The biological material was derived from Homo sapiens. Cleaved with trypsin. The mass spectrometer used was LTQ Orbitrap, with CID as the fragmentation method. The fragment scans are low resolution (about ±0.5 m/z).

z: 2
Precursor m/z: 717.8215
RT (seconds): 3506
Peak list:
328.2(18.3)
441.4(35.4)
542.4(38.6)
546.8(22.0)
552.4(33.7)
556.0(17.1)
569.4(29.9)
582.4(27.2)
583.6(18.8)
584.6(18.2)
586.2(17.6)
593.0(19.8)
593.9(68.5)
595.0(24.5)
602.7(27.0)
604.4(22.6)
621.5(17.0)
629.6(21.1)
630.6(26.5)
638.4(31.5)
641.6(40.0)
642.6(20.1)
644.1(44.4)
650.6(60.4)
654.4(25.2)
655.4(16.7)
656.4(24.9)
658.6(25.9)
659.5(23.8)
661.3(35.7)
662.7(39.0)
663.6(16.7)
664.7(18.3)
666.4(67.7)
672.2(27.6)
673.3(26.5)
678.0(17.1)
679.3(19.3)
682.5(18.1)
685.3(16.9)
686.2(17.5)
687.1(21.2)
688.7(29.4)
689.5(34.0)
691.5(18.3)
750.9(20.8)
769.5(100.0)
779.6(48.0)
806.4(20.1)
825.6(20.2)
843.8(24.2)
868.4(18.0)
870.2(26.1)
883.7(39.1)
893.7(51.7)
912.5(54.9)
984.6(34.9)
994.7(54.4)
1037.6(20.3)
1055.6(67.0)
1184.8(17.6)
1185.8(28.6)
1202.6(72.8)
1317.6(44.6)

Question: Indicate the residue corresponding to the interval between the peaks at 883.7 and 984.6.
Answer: Observed 100.9, residue mass 101.0, matched to threonine (T).

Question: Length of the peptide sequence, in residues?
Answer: It contains 13 residues.

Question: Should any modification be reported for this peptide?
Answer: None.

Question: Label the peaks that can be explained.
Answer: 552.4 y5, 666.4 y6, 779.6 y7, 893.7 y8, 994.7 y9, 328.2 b3, 441.4 b4, 542.4 b5, 656.4 b6, 769.5 b7, 883.7 b8, 984.6 b9, 1055.6 b10, 1202.6 b11, 1317.6 b12, 638.4 b6-18, 1037.6 b10-18, 1185.8 b11-17

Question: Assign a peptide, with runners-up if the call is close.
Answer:
1) DDPLTNLNTAFDV (confidence 99%)

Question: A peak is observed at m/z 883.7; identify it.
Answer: m/z 883.7 is assigned as b8, that is, the first 8 residues (DDPLTNLN), charge 1+.

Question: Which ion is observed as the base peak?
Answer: The ion observed at m/z 769.5 is b7. It represents the first 7 residues (DDPLTNL), charge 1+.